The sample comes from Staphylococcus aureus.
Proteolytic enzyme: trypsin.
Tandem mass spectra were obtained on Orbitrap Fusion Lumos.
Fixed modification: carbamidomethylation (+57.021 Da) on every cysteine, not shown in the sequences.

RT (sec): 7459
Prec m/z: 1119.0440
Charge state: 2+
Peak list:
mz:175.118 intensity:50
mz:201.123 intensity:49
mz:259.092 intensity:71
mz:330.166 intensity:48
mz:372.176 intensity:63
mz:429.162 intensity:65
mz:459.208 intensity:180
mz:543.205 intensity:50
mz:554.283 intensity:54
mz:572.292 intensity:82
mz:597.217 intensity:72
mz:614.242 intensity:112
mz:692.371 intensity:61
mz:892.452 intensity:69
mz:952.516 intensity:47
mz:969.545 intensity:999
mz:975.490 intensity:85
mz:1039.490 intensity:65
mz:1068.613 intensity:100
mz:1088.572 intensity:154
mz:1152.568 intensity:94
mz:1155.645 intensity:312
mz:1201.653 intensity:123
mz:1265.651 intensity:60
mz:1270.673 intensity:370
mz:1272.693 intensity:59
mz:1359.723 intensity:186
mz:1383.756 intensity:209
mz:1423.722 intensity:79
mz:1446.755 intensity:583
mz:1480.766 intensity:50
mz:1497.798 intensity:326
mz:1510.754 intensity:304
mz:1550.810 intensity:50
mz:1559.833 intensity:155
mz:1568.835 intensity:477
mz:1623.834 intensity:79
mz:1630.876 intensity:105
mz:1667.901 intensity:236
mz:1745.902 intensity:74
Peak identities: [(175.118, "y1"), (692.371, "y5"), (892.452, "y7"), (1039.490, "y8"), (1152.568, "y9"), (1265.651, "y10"), (1423.722, "y12"), (1510.754, "y13"), (1623.834, "y14"), (543.205, "b5"), (614.242, "b6"), (975.490, "y8-CH4SO"), (1088.572, "y9-CH4SO"), (1201.653, "y10-CH4SO"), (1272.693, "y11-CH4SO"), (1359.723, "y12-CH4SO"), (1446.755, "y13-CH4SO"), (1559.833, "y14-CH4SO"), (1630.876, "y15-CH4SO"), (1745.902, "y16-CH4SO"), (597.217, "b6-NH3")]
Candidate: NPDTDAISSAIIM[Oxidation]AEFEQLR
Confidence: 99%
Modifications: oxidation on M13
Molecular formula: C95H153N25O35S
Monoisotopic mass: 2236.0682 Da
Organism: Staphylococcus aureus
Order not fixed by the main ion series: N1-D5, S9-A10, A14-E15, F16-L19